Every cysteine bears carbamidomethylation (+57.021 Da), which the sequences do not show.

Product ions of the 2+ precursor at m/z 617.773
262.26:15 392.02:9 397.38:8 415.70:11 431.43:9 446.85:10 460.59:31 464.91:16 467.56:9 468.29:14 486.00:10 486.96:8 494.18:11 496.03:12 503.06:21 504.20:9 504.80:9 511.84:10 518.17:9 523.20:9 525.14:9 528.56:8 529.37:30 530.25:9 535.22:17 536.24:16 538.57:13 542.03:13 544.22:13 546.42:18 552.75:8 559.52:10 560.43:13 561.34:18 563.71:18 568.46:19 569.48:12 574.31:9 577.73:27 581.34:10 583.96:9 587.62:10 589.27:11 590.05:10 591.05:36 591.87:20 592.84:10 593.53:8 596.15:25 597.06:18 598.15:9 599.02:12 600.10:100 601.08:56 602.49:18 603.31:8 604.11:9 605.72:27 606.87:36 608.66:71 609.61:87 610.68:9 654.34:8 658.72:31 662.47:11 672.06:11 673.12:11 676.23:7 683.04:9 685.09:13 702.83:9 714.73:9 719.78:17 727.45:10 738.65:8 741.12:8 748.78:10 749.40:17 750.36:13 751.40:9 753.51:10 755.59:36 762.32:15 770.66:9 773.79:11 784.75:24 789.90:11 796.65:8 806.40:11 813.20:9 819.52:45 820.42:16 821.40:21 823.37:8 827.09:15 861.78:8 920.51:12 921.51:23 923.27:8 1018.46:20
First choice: DPTTAWWDDK (confidence 0.99)
PTMs: none
Elemental formula: C56H75N13O19
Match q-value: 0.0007
From protein: Beta-fructofuranosidase (KP509_18G082000, A0A8T2STB2)
Position in protein: 317-326
Precursor neutral mass: 1233.531 Da
Order not shown by the fragments: D1-T3, T4-A5, W6-D8, D9-K10
Marked peaks: 262.26 -> y2; 749.40 -> y5; 921.51 -> y7; 468.29 -> b5-H2O; 654.34 -> b6-H2O; 608.66 -> parent-H2O++; 609.61 -> parent-NH3++

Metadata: Biological source: Ceratopteris richardii. The sample: run type: fraction series; material: frond extract; extract: native extract, size exclusion chromatography. Enzymatic digestion was performed using trypsin. Measured on Orbitrap Fusion. Low-resolution MS/MS; allow 0.5 m/z on fragment masses.